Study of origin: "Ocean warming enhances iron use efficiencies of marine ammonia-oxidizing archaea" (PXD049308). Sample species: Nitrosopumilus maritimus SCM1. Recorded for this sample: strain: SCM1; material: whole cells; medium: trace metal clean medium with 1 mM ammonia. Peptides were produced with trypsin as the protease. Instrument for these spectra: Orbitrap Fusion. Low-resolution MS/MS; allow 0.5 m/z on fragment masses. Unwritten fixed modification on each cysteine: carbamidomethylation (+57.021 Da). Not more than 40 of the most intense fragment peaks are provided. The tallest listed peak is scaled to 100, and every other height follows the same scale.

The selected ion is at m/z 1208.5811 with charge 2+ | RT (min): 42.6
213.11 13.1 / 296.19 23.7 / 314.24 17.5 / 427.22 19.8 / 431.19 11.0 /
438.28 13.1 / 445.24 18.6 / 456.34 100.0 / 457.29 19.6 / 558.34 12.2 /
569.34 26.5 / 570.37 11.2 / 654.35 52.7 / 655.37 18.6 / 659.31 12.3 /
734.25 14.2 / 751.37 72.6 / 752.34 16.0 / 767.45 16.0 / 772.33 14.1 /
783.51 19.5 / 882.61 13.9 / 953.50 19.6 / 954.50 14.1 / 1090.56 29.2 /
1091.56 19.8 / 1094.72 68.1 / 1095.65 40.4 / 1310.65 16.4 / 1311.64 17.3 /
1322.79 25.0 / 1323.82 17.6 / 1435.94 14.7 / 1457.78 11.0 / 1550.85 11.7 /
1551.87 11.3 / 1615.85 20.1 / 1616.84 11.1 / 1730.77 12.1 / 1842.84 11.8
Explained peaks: y3 (438.28); y5 (654.35); y6 (767.45); y7 (953.50); y10 (1310.65); y11 (1457.78); y13 (1615.85); y14 (1730.77); b2 (213.11); b3 (314.24); b4 (445.24); b5 (558.34); b3-H2O (296.19); b4-H2O (427.22); b7-H2O (783.51); y5+i (655.37); y7+i (954.50); y13+i (1616.84)
Call: VLTMIQDGTFNNEWISEYQK
Estimated confidence: near certain, 99%
Not ruled out: none found
Modifications: none
Chemical formula: C108H162N26O35S
Theoretical neutral mass: 2415.1417 Da
Mass error: +2.5 ppm
Bonds covered: 12 of 19
Protein match: Ketol-acid reductoisomerase (NADP(+)) (ilvC, A9A2E4)
Taxon: Nitrosopumilus maritimus
Order not shown by the fragments: V1-L2, G8-T9, N11-E13, S16-E17, Y18-K20